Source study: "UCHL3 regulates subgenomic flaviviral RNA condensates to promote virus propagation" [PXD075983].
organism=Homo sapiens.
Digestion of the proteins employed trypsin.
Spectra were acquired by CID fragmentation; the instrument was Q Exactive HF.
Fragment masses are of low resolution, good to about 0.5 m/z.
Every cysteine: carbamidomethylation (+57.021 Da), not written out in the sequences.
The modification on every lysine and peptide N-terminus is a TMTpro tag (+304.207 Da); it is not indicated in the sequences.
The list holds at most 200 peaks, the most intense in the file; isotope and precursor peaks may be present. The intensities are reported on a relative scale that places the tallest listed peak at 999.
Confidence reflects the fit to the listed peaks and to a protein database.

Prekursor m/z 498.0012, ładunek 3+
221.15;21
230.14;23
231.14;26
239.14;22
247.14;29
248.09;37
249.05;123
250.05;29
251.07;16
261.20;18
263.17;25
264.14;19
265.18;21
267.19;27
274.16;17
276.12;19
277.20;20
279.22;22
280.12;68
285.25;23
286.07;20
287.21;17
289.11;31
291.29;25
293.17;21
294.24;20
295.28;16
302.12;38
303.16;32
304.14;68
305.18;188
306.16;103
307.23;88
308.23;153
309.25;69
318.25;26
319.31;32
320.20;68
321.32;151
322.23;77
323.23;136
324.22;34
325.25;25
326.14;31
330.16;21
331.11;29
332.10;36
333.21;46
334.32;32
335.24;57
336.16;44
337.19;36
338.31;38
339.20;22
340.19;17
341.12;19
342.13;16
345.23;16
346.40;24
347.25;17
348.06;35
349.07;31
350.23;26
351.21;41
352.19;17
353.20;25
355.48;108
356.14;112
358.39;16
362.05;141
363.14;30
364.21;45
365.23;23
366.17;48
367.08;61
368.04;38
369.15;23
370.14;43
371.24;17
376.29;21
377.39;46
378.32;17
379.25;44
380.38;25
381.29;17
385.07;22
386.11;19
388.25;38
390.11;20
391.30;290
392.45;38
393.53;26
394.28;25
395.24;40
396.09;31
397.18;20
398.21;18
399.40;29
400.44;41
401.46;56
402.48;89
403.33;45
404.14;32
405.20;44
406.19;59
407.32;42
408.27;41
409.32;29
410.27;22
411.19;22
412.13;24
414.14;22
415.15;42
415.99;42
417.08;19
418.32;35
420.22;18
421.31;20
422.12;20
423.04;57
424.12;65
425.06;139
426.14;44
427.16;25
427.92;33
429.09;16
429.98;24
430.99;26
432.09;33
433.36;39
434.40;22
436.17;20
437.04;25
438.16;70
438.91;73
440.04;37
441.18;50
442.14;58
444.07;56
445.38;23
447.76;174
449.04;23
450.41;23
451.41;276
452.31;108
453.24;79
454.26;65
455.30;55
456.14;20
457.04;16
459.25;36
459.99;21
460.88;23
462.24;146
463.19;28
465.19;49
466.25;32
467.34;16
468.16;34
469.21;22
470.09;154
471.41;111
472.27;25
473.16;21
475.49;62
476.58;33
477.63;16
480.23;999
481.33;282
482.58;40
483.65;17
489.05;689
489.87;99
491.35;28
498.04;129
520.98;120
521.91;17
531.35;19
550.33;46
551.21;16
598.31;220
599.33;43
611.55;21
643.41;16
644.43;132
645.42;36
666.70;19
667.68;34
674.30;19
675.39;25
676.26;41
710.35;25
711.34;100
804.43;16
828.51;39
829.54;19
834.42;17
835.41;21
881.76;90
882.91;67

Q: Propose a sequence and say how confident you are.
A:
#1 ILLHLFK	very strong

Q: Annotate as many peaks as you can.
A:
* 321.32 = y5+++
* 356.14 = y3++
* 391.30 = b4++
* 425.06 = y4++
* 447.76 = b5++
* 451.41 = y1
* 452.31 = y1 M+1
* 598.31 = y2
* 599.33 = y2 M+1
* 644.43 = b3
* 645.42 = b3 M+1
* 711.34 = y3

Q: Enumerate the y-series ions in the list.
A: y1, y2, y3, y4 and y5.

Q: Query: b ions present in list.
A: b3, b4 and b5.